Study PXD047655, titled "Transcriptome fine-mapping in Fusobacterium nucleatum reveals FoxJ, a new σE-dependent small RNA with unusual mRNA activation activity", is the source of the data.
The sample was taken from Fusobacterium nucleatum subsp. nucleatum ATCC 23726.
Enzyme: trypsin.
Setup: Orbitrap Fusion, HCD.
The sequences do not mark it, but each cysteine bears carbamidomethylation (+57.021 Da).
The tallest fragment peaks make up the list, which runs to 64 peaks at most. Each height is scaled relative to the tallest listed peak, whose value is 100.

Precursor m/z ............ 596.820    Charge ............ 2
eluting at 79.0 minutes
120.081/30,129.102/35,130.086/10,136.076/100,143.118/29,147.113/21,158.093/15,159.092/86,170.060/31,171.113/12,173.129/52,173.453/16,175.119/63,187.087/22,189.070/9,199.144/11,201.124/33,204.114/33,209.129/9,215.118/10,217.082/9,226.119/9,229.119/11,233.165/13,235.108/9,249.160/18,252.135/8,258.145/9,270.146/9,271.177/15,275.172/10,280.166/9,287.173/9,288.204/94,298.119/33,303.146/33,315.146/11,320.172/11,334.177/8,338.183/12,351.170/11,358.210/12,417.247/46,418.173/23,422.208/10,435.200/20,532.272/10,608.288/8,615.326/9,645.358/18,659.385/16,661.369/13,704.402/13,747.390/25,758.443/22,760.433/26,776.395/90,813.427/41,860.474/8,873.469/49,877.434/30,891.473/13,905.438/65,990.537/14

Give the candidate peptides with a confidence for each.
- YRDILDEIR (almost certain)

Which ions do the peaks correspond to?
y1 = 175.119, y2 = 288.204, y3 = 417.247, y4 = 532.272, y5 = 645.358, y6 = 758.443, y7 = 873.469, b2 = 320.172, b3 = 435.200, b5 = 661.369, b6 = 776.395, b7 = 905.438, y1-NH3 = 158.093, y2-NH3 = 271.177, b2-NH3 = 303.146, b3-NH3 = 418.173, internal-DI-CO = 201.124, internal-DI = 229.119, imm Y = 136.076

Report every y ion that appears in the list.
y1, y2, y3, y4, y5, y6 and y7.